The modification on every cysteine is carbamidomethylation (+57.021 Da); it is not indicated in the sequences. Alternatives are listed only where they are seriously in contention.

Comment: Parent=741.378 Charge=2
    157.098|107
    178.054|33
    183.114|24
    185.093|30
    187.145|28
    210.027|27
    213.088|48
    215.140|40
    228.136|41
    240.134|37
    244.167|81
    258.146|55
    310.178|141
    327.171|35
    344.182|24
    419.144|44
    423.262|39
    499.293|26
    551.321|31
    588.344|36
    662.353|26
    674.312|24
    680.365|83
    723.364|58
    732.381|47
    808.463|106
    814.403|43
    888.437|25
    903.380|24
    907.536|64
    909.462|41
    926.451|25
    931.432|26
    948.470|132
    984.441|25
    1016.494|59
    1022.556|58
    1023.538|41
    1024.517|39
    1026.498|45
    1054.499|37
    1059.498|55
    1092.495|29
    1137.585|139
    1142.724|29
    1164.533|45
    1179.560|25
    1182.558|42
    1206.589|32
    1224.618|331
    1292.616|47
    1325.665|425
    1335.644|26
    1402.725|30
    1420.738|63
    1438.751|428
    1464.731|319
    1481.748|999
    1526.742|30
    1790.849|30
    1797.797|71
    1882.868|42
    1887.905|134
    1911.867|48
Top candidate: (+43.01)-LTSDDVKEQIYK (0.80) or anything else (0.20)
Measured neutral mass: 1480.741 Da
Labelled peaks:
* 157.10 = b(1)
* 240.13 = b(2)-H2O
* 258.15 = b(2)
* 310.18 = y(2)
* 327.17 = b(3)-H2O
* 419.14 = int(TSDD)
* 423.26 = y(3)
* 499.29 = int(KEQI)
* 551.32 = y(4)
* 662.35 = y(5)-H2O
* 680.37 = y(5)
* 732.38 = precursor-H2O 2+
* 808.46 = y(6)
* 907.54 = y(7)
* 1022.56 = y(8)
* 1059.50 = b(9)
* 1137.59 = y(9)
* 1224.62 = y(10)
* 1325.67 = y(11)
* 1335.64 = b(11)
* 1481.75 = precursor

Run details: Source species: Homo sapiens. The digesting enzyme was trypsin. Instrument = Orbitrap Exploris 480. Fragment m/z values are singly charged equivalents where a charge could be assigned, and as recorded otherwise.